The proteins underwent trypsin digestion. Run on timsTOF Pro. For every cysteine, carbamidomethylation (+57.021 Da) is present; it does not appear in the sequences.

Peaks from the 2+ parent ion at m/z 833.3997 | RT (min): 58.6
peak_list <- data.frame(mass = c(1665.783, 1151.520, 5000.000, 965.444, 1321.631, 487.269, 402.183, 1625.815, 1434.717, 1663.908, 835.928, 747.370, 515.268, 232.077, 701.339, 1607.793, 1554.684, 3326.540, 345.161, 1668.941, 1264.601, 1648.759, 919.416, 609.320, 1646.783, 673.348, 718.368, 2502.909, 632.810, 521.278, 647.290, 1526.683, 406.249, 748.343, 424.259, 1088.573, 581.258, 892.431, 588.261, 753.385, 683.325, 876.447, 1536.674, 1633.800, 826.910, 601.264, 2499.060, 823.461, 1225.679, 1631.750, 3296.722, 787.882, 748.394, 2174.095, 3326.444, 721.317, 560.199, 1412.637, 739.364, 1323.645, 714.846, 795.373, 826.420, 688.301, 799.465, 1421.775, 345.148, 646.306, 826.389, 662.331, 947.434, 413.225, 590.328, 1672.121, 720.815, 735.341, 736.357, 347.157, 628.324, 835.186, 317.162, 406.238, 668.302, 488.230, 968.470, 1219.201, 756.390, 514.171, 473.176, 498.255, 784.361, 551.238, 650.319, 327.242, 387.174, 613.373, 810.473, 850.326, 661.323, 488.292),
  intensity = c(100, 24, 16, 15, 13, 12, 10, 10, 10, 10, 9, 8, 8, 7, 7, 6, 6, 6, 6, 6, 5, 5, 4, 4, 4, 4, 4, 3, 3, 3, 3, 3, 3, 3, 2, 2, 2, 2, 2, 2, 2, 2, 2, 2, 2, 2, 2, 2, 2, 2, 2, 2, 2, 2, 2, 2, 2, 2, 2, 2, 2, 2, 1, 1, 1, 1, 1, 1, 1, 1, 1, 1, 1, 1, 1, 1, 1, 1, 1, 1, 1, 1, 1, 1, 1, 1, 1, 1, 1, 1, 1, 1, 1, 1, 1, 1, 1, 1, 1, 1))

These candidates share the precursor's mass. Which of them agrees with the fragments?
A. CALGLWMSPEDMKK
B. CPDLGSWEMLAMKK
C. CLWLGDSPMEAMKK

A
Matched ions (b and y): 18 for A, 2 for B and 2 for C.

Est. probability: 0.99
Annotated peaks: b(2) 232.077, a(3) 317.162, b(3) 345.161, b(4) 402.183, y(3) 406.249, a(5) 487.269, b(5) 515.268, y(4) 521.278, int PEDMK 601.264, y(10)(2+) 632.810, y(5) 650.319, y(11)(2+) 661.323, a(6) 673.348, b(6)-H2O 683.325, b(6) 701.339, y(6) 747.370, y(13)(2+) 753.385, b(8) 919.416, y(8)-H2O 947.434, y(8) 965.444, y(9) 1151.520, y(10) 1264.601, y(11) 1321.631, y(12) 1434.717, precursor 1665.783